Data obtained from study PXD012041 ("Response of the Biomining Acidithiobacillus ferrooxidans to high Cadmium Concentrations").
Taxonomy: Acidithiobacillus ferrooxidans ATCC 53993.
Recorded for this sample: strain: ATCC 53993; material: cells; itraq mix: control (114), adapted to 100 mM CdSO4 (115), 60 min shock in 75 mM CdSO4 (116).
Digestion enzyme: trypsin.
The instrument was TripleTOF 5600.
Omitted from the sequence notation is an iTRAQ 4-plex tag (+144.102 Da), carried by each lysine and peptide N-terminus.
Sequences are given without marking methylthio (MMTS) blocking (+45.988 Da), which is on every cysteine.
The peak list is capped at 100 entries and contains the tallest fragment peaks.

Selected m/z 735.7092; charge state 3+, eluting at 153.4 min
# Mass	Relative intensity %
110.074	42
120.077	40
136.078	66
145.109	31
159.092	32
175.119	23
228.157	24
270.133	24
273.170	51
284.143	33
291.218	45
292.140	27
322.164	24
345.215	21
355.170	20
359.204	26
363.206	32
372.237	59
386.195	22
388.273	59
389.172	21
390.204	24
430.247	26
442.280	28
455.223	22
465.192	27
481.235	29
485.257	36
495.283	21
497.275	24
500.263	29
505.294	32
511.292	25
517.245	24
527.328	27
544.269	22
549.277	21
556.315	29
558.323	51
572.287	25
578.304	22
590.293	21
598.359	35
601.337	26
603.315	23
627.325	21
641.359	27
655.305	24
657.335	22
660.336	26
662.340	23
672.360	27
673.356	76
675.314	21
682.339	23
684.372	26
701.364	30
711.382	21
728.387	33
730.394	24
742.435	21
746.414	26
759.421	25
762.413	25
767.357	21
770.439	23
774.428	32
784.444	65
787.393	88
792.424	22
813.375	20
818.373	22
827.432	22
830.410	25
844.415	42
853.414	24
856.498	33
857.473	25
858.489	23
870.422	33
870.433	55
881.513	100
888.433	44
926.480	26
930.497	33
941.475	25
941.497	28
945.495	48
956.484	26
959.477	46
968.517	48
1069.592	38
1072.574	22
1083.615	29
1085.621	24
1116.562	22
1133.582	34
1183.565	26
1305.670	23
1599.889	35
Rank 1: QVWDNTALTSPWLNLM[Oxidation]R [near certain]
Modifications: oxidation on M16 | Chemical formula: C96[13C]3H153N26[15N]O28S | Monoisotopic mass: 2204.1170 Da | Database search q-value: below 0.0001 | Protein: Transcriptional initiation protein Tat (DN052_12940, A0A2W1K142) | Protein's organism: Acidithiobacillus ferrooxidans | Order not fixed by the main ion series: T9-S10, P11-L13, N14-M16
Peak identities: 787.393 b5, 673.356 b4, 372.237 b2, 273.170 b1, 558.323 b3, 945.495 y7, 959.477 b7, 888.433 b6, 1069.592 y9-64, 1133.582 y9, 870.422 b6-18, 159.092 Imm-W, 145.109 tag ion, 701.364 y12-17^2, 941.475 b7-18, 175.119 y1, 1116.562 y9-17, 1072.574 b8, 549.277 y4